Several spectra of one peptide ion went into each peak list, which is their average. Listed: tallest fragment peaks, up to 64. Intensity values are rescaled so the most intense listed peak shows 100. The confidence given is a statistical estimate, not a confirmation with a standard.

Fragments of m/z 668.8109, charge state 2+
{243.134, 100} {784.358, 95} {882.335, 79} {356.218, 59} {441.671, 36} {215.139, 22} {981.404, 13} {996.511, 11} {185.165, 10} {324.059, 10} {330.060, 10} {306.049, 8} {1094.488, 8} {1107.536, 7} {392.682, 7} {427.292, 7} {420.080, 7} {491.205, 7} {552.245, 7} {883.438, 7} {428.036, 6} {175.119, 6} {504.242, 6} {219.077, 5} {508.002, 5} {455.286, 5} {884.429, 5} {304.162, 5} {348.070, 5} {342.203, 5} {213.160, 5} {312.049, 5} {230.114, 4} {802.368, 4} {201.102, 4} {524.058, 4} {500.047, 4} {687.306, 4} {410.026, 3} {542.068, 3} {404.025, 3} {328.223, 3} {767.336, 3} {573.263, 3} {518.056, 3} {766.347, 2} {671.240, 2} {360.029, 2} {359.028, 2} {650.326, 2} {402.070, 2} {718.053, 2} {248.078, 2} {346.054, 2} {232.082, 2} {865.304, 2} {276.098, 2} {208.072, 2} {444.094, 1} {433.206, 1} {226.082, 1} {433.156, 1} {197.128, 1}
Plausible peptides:
1. LEIVPNS(+79.97)AEER (99%)
Modified residues: phosphorylation on S7
Chemical formula: C53H90N15O23P
Cleavages seen: 8 of 10
Residues the ladder does not order: L1-E2, P5-N6
Peak labels:
175.119	y1
185.165	internal IV-CO
197.128	internal VP
213.160	internal IV
215.139	a2
243.134	b2
304.162	y2
328.223	a3
342.203	internal EIV
356.218	b3
392.682	y7-H3PO4++
427.292	a4
433.156	y7-NH3++
433.206	y3
441.671	y7++
455.286	b4
491.205	y8++
504.242	y4
573.263	y5-H3PO4
671.240	y5
687.306	y6-H3PO4
784.358	y7-H3PO4
865.304	y7-NH3
882.335	y7
981.404	y8
996.511	y9-H3PO4
1094.488	y9

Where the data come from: Organism(s): Escherichia coli. The spectra were recorded with HCD fragmentation.